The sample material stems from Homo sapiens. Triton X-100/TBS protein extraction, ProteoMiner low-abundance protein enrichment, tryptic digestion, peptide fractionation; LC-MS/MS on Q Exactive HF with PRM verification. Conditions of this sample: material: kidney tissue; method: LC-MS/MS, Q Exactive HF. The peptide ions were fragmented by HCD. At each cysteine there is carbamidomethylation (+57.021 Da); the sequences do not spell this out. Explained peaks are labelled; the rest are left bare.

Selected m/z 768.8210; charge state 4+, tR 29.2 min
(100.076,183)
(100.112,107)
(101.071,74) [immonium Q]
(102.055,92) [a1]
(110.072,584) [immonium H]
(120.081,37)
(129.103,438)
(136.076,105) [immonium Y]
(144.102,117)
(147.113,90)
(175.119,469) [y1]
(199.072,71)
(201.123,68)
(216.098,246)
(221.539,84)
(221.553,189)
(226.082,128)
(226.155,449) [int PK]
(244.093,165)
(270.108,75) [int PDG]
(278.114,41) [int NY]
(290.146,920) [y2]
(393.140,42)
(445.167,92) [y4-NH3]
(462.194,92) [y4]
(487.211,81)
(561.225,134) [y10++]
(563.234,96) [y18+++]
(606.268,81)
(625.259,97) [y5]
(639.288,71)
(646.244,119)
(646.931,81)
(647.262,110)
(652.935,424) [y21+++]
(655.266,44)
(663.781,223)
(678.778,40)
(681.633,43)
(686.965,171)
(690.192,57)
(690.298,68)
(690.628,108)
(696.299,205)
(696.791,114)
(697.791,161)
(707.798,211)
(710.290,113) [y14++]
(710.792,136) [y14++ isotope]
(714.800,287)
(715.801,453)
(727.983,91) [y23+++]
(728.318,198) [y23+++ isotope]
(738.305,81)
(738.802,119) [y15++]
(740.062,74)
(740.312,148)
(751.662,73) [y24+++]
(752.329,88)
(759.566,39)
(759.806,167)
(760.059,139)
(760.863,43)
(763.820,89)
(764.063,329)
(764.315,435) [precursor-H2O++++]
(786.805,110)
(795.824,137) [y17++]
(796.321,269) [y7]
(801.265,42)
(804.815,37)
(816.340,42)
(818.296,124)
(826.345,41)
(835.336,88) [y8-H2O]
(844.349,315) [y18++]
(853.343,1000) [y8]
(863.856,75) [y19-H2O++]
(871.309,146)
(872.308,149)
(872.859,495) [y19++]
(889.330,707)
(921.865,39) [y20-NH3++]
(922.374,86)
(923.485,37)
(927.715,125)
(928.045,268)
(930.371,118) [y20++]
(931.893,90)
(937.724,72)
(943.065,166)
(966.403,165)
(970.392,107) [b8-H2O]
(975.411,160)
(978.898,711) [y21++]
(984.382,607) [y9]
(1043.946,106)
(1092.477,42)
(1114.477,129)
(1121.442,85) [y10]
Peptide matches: {"ECNQCKAPKPDGPGGGPGGSHMGGNYGDDR": 0.98}
Mods: only the fixed ones
Formula: C122H186N42O46S3
Calculated mass: 3071.2669 Da
Explained intensity: 51%
Cleavages seen: 17 of 29
Observed mass: 3071.255 Da
Order not shown by the fragments: E1-K6, P8-K9, P17-S20, G24-N25, G27-D28